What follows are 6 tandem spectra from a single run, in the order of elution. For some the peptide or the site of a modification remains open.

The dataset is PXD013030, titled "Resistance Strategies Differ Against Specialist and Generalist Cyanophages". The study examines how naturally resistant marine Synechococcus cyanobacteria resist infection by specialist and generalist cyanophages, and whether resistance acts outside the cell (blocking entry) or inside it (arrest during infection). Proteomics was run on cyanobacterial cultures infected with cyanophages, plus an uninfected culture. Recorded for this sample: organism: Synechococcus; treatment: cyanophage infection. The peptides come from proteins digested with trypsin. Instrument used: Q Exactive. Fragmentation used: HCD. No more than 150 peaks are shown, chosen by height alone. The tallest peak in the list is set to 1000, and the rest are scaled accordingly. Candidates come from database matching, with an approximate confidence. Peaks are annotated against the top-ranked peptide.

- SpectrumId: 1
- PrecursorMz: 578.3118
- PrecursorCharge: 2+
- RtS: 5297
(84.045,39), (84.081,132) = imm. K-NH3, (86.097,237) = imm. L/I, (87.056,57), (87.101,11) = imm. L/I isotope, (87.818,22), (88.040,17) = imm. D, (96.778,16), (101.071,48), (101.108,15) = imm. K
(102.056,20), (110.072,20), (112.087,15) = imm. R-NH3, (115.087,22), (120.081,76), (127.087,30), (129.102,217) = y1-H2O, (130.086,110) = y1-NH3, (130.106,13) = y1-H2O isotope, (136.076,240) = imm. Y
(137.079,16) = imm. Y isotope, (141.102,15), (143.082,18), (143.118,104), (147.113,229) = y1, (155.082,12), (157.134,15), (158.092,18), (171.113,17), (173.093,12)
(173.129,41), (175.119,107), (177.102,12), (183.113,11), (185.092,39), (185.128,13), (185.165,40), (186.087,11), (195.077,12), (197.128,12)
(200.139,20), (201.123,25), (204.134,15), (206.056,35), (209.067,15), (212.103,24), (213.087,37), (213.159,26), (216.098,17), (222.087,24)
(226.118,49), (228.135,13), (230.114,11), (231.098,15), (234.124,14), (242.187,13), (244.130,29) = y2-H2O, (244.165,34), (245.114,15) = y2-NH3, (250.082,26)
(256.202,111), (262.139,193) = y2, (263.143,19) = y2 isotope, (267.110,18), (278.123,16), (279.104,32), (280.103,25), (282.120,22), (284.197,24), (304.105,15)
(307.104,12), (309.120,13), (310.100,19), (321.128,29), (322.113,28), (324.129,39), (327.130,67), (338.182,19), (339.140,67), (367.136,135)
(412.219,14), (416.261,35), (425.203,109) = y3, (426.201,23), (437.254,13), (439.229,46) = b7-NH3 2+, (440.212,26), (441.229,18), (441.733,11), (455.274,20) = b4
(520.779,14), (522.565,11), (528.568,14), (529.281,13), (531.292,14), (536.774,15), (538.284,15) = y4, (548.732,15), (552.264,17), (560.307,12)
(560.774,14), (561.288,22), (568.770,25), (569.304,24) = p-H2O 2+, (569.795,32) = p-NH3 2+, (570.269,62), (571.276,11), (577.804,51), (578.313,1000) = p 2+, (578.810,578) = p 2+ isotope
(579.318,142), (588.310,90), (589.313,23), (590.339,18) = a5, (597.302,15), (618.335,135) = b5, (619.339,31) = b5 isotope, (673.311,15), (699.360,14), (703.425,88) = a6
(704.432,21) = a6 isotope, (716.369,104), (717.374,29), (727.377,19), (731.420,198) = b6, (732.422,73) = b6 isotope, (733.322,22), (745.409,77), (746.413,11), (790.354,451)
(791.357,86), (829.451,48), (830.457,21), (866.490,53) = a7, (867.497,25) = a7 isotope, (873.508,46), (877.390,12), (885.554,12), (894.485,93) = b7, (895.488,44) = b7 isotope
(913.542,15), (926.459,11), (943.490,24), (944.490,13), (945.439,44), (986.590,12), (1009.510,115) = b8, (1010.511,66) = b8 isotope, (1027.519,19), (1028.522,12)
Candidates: {"[Carbamidomethyl]-RALGYIYDK": "possible, 55%", "none of these": "possible, 45%"}
Observed mass: 1154.609 Da

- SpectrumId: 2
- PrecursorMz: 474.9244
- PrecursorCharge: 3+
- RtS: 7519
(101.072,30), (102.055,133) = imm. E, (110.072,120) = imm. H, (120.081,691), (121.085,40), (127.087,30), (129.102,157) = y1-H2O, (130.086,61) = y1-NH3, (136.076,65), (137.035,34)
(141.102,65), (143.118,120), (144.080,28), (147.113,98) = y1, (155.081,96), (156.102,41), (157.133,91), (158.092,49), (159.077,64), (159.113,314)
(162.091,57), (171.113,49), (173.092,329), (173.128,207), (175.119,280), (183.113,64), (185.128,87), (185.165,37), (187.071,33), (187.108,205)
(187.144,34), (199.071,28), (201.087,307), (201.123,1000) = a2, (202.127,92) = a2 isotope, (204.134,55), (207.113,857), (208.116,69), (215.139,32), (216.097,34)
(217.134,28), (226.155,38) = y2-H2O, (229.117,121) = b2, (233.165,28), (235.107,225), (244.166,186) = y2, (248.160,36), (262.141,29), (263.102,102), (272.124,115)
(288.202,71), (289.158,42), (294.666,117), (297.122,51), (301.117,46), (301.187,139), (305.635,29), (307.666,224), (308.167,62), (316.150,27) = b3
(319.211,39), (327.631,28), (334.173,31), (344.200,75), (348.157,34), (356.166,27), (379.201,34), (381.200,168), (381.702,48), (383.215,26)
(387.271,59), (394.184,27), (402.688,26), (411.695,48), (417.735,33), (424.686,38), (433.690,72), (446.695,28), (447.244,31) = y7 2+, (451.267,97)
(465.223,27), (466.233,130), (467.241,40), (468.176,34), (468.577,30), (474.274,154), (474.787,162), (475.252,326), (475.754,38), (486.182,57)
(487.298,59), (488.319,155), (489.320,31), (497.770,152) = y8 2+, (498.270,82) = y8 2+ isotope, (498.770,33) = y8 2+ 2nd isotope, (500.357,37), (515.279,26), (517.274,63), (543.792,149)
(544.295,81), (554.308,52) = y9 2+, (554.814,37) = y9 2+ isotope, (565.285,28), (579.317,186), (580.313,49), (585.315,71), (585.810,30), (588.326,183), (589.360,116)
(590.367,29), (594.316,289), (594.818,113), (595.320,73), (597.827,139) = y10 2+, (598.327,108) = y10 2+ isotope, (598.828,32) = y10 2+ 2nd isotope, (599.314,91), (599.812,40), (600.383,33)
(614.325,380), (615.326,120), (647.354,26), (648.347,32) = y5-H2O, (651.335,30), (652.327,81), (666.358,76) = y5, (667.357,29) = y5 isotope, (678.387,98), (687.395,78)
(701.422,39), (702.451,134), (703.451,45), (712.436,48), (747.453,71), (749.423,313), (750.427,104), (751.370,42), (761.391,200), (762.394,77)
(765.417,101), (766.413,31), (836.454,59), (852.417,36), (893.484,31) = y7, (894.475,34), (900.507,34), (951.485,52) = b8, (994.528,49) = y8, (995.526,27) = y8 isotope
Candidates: {"DLSLTNIH[Carbamidomethyl]EVPK": "possible, 60%", "DLSLTNIHE[Carbamidomethyl]VPK": "unlikely, 15%", "none of these": "unlikely, 25%"}
Observed mass: 1421.751 Da

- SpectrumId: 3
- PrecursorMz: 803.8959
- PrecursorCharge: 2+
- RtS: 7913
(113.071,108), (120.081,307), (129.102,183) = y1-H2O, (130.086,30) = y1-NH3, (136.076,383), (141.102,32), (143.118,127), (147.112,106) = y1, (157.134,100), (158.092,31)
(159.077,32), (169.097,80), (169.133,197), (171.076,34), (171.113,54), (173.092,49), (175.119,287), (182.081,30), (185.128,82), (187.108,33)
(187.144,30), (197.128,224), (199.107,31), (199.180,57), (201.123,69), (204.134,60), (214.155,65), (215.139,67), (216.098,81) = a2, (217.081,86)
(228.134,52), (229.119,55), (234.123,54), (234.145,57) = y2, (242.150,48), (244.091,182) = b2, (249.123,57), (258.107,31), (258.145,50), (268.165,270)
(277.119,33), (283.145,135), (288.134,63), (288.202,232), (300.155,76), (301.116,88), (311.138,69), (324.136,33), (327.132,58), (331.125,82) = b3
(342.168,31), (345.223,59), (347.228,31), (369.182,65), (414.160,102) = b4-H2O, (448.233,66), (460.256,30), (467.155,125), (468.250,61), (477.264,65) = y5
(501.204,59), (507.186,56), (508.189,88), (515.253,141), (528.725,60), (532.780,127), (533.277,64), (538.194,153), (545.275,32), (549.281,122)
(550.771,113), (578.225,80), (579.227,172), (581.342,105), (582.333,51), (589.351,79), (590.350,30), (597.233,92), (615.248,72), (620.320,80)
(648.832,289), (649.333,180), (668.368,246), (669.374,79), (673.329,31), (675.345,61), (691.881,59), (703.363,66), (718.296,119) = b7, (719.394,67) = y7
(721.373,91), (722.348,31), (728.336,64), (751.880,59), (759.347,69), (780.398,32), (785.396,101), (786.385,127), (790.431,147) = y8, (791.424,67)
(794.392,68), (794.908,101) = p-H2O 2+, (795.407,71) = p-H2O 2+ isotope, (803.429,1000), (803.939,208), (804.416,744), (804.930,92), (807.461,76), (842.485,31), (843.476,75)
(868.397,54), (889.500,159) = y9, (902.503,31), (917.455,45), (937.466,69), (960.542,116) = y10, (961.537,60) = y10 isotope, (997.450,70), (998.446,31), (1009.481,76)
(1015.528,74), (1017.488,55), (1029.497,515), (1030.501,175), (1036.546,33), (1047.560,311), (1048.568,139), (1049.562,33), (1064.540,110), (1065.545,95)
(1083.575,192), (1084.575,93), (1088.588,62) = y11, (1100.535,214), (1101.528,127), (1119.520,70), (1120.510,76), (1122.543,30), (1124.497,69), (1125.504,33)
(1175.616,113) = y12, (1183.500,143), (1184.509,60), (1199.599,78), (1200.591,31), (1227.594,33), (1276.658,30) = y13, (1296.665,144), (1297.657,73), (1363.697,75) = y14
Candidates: {"[Carbamidomethyl]-ADSTSQAVAELSGVSK": "unlikely, 35%", "none of these": "likely, 65%"}
Observed mass: 1605.777 Da

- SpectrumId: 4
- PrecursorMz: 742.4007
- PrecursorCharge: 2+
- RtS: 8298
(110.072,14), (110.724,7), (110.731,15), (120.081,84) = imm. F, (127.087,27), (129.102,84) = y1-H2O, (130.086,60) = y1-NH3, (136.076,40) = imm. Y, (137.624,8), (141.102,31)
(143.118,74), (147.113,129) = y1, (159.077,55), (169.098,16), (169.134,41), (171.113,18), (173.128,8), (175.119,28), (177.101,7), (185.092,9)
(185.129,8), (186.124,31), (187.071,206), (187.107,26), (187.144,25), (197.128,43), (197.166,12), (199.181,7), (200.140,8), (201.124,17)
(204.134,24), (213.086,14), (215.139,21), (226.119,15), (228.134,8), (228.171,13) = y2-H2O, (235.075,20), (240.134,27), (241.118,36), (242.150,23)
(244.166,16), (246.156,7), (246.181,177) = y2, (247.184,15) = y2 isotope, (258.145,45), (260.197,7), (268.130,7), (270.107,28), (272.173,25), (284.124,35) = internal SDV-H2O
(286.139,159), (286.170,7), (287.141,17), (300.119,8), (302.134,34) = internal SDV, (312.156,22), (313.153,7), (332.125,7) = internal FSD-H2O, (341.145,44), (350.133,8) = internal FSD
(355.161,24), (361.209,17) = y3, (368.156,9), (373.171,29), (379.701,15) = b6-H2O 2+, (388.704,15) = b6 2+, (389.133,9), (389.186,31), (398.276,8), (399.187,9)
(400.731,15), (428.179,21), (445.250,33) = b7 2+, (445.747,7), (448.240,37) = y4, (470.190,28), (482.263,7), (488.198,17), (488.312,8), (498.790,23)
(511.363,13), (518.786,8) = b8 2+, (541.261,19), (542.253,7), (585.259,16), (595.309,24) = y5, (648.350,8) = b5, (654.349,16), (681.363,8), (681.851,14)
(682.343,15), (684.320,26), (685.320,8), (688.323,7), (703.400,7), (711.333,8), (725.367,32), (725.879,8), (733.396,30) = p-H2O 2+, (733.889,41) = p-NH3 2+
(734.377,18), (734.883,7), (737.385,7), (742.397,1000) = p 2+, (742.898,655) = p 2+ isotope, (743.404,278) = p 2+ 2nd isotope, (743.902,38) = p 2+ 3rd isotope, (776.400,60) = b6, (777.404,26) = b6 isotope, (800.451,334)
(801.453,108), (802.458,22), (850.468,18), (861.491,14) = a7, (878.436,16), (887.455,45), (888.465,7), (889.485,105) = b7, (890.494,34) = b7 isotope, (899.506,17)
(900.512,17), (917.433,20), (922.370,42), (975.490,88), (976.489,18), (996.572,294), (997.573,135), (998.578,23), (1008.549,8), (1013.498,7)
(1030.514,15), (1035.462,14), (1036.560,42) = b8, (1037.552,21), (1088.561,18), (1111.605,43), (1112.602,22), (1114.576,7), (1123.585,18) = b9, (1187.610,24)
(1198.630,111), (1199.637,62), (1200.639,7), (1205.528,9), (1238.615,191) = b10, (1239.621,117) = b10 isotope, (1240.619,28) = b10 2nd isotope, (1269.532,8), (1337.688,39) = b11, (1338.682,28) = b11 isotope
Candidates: {"[Carbamidomethyl]-RLYGTQLFSDVK": "unlikely, 25%", "none of these": "likely, 75%"}
Observed mass: 1482.787 Da

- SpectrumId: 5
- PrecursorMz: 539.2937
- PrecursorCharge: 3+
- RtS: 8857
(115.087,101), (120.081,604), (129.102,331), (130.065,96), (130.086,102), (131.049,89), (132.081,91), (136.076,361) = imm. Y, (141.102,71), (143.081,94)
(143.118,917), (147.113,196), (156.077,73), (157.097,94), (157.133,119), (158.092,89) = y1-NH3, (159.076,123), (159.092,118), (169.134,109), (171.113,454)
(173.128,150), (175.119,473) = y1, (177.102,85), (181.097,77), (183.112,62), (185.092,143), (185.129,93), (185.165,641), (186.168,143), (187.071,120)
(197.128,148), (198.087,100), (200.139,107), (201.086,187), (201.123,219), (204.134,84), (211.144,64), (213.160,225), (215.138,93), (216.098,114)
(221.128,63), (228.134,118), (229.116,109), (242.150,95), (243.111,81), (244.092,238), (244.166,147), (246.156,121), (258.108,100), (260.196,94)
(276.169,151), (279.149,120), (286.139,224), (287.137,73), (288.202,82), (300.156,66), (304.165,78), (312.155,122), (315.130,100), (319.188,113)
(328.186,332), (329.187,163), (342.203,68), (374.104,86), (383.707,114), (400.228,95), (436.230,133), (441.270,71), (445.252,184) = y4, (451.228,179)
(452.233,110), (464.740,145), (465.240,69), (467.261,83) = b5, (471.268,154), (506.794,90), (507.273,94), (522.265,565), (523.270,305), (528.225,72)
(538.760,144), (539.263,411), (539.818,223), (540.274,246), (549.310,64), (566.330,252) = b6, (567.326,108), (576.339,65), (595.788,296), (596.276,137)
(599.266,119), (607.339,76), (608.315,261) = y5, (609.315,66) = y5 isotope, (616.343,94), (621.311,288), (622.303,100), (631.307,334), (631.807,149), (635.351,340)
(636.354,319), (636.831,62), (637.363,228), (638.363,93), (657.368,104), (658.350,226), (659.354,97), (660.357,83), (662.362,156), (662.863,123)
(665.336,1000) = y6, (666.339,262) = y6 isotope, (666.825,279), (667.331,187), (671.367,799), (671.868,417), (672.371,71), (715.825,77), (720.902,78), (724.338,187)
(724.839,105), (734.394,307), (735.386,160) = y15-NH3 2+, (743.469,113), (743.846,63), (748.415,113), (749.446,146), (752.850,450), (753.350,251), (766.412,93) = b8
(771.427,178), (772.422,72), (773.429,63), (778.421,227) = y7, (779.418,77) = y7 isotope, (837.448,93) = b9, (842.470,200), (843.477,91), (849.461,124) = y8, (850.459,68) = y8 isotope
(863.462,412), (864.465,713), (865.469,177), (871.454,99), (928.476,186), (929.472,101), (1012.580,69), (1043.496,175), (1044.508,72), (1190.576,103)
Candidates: {"QAAPVVAEAIGYGNVR selected as M+1": "confident, 99%"}
Modified residues: none | Observed mass: 1614.859 Da (M+1 peak) | Order not fixed by the main ion series: Q1-V5, A7-E8, G13-V15

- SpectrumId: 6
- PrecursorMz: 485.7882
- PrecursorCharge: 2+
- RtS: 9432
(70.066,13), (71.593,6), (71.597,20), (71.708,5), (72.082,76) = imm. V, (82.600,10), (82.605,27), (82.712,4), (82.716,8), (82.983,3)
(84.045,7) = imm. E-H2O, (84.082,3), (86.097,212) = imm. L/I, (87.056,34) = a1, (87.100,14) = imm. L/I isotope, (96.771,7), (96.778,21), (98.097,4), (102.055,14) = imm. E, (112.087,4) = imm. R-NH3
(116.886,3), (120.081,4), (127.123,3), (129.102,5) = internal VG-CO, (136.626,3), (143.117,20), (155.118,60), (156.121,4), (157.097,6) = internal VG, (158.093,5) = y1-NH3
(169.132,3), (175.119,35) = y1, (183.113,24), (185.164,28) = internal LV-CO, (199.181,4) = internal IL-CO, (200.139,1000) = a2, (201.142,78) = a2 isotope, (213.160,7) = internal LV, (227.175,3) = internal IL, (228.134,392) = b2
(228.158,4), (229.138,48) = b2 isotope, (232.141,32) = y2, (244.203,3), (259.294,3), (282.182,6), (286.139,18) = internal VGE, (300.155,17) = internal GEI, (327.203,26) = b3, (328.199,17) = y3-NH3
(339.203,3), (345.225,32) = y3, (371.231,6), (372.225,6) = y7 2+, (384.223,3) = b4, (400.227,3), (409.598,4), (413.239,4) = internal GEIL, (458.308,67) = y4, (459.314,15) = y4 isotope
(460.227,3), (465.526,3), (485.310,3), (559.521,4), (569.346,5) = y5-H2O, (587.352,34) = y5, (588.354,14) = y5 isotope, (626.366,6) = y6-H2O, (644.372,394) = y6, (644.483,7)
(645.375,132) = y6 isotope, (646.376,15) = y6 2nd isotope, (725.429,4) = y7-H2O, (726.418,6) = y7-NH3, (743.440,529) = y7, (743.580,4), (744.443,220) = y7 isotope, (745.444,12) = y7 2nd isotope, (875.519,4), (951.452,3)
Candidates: {"[Carbamidomethyl]-GLVGEILGR": "likely, 70%", "none of these": "unlikely, 30%"}
Observed mass: 969.562 Da